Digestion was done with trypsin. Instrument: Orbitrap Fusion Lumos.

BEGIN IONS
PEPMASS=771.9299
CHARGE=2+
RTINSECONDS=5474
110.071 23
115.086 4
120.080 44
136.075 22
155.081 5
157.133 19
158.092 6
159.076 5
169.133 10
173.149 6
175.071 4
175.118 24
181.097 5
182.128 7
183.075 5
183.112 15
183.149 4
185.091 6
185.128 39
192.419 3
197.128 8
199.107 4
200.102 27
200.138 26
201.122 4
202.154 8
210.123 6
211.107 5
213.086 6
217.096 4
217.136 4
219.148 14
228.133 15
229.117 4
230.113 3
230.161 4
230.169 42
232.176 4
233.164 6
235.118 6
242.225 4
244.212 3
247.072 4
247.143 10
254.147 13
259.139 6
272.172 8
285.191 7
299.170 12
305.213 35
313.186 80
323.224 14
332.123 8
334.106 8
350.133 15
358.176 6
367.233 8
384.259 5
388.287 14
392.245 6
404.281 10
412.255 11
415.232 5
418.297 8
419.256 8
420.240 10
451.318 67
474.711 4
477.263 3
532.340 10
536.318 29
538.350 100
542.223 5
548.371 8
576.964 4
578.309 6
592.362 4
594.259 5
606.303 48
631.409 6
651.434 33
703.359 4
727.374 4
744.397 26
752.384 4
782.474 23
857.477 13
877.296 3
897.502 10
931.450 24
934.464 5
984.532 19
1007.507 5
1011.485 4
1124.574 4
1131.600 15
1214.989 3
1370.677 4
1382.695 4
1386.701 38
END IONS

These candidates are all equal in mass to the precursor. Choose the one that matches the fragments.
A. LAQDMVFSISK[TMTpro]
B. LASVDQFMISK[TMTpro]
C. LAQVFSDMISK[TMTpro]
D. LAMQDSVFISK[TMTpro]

C, sequence LAQVFSDMISK[TMTpro].

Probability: 99%
Fragment annotation: Imm-F at 120.08, a2 at 157.13, b2 at 185.13, a3 at 285.19, internal AQV at 299.17, whole tag at 305.21, b3 at 313.19, internal FSD-H2O at 332.12, internal SDM at 334.11, internal FSD at 350.13, a4 at 384.26, b4 at 412.26, y1 at 451.32, y2 at 538.35, y3 at 651.43, y4 at 782.47, y5 at 897.50, y6 at 984.53, y7 at 1131.60